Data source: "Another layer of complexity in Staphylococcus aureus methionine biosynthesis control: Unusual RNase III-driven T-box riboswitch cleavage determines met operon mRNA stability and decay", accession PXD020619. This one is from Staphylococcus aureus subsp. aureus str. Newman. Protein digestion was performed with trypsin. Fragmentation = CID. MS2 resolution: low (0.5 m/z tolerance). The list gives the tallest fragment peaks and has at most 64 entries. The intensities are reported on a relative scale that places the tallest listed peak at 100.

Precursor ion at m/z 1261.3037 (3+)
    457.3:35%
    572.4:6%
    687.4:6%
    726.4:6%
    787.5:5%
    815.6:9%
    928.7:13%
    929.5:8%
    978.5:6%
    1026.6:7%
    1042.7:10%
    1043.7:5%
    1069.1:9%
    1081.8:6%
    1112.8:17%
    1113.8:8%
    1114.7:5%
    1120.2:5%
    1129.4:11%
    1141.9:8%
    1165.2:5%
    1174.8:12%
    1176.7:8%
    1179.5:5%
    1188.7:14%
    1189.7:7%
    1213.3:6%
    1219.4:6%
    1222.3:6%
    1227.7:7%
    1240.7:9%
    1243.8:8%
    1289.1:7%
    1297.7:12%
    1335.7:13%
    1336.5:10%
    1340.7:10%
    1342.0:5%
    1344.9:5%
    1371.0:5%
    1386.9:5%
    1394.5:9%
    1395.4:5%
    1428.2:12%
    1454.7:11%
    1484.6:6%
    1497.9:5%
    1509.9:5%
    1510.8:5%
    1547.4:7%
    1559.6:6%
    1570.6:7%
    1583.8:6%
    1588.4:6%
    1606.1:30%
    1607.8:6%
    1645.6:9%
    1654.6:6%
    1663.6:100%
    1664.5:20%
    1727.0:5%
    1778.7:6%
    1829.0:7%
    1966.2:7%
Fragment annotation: [(457.3, "y4"), (572.4, "y5"), (687.4, "y6"), (815.6, "y7"), (928.7, "y8"), (929.5, "y8 M+1"), (1069.1, "y30+++"), (1112.8, "y10"), (1113.8, "y10 M+1"), (1129.4, "b21++"), (1165.2, "b22++"), (1174.8, "y33+++"), (1188.7, "b11"), (1189.7, "b11 M+1"), (1227.7, "y11"), (1297.7, "y24++"), (1335.7, "b25++"), (1340.7, "y12"), (1484.6, "b28++"), (1509.9, "y28++"), (1559.6, "y29++"), (1606.1, "b30++"), (1654.6, "b31-H2O++"), (1663.6, "b31++"), (1727.0, "y16")]
Candidate: LFTSESVTEGHPDKIADQ[Deamidated]VSDAILDAILKDDPNAR (low); LFTSESVTEGHPDKIADQVSDAILDAILKDDPNAR at M+1 (very low)
Deamidation and a 13C precursor both add about 1 Da.